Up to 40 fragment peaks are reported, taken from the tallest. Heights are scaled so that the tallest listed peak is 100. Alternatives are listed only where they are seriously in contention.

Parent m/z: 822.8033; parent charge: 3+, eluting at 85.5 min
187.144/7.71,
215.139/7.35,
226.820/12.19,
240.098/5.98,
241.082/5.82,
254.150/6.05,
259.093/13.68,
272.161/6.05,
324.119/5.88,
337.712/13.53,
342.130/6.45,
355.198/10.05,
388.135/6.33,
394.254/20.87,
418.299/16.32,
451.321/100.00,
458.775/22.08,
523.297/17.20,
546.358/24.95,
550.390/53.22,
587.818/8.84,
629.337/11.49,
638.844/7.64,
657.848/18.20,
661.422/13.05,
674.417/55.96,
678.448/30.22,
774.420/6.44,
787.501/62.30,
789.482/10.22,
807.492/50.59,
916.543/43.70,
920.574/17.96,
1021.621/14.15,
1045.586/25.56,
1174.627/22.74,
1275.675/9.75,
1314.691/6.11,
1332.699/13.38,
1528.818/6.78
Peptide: (tmtpro)-LQQIEEETGLTIEQVK(tmtpro) [0.99]
Mods: a TMTpro tag on the N-terminus and a TMTpro tag on K16; Intensity explained: 79%; Backbone bonds with an ion: 15 of 15; Neutral mass: 2465.388 Da; Stretches of unproven order: none
Identified fragments: {"187.144": "int(LT-28)", "215.139": "int(LT)", "241.082": "int(EE-18)", "254.150": "int(TGL-18)", "259.093": "int(EE)", "272.161": "int(TGL)", "388.135": "int(EEE)", "418.299": "b1", "451.321": "y1", "546.358": "b2", "550.390": "y2", "661.422": "y3-17", "674.417": "b3", "678.448": "y3", "787.501": "b4", "789.482": "y4-18", "807.492": "y4", "916.543": "b5", "920.574": "y5", "1021.621": "y6", "1045.586": "b6", "1174.627": "b7", "1275.675": "b8", "1314.691": "b9-18", "1332.699": "b9", "1528.818": "b11-18"}

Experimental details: Peptides were generated by digestion with trypsin. Data were collected on Orbitrap Fusion Lumos.